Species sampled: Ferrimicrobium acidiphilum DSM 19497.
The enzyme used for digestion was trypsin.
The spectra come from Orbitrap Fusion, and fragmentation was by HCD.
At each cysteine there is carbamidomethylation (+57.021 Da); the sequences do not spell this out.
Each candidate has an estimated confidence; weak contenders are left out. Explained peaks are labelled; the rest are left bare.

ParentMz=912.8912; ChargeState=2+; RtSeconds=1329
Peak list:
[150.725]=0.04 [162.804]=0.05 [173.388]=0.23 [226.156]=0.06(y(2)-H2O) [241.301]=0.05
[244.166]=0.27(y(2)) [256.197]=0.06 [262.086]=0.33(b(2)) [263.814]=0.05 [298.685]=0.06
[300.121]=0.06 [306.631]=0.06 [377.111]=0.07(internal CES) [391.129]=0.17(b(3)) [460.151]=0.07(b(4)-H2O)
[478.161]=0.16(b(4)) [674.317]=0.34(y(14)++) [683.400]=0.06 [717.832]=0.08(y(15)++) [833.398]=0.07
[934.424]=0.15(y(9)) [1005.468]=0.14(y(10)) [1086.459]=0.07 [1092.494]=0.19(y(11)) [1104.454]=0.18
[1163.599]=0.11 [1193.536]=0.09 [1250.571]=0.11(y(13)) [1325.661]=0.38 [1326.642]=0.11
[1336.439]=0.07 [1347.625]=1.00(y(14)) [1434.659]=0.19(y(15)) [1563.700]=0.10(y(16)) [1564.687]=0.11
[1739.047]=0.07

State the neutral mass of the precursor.
The calculation (m/z − 1.00728) × 2 returns 1823.768 Da.

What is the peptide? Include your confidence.
TCESPGTSATECGSGVPK [0.99]

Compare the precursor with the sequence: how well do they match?
Error in ppm: +0.7 (calculated m/z 912.8906).

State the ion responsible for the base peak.
The ion y(14) accounts for m/z 1347.625: the last 14 residues (PGTSATECGSGVPK), charge 1+.

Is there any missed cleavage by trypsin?
No, none.